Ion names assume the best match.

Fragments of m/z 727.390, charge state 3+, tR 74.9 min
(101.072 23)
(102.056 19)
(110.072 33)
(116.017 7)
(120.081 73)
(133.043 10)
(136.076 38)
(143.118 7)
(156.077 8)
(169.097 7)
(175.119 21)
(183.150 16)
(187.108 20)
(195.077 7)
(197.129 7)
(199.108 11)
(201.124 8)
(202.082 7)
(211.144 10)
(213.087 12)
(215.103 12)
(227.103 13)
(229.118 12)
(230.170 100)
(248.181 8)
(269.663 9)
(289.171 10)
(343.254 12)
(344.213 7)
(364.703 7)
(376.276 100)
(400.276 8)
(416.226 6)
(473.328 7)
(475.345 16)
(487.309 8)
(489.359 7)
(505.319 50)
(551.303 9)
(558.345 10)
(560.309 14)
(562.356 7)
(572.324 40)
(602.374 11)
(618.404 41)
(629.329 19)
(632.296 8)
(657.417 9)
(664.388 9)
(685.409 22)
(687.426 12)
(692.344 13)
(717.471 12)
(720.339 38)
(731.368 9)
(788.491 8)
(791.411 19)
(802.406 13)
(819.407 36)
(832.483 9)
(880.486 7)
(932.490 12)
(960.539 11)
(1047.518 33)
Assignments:
m/z 102.056: imm. E
m/z 133.043: imm. C(cam)
m/z 230.170: intact tag
m/z 343.254: b1
m/z 376.276: y1
m/z 400.276: b2
m/z 487.309: y2-H2O
m/z 505.319: y2
m/z 560.309: b3
m/z 618.404: y3
m/z 692.344: a4
m/z 717.471: y4
m/z 720.339: b4
m/z 791.411: a5
m/z 802.406: y12-NH3++
m/z 819.407: b5
m/z 932.490: b6
m/z 1047.518: b7
Proposed peptide: (tmt)-LGC(cam)C(cam)VIDVDSDVLEK(tmt) (90%)
Chemical formula: C87[13C]8H160N20[15N]2O31S2; Calculated monoisotopic mass: 2179.1270 Da; Share of listed intensity explained: 46%; Backbone bonds with an ion: 11 of 14; Protein match: Threonine synthase-like 1 (Thnsl1, Q8BH55); Observed mass: 2179.148 Da
Probably mixed in: (tmt)-GLGDIFQPM(ox)TTEEQAQLAVSESGPR, charge 4, m/z 727.37; its peaks: y1 175.119, y4 416.226, b4 572.324, y6 632.296, b5 685.409, y7 731.368, b6 832.483, b7 960.539

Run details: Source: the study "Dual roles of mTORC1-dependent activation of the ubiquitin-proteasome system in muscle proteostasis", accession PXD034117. The sample is from Mus musculus. Conditions of this sample: material: skeletal muscle. The proteins underwent trypsin digestion. Instrument for these spectra: Q Exactive HF.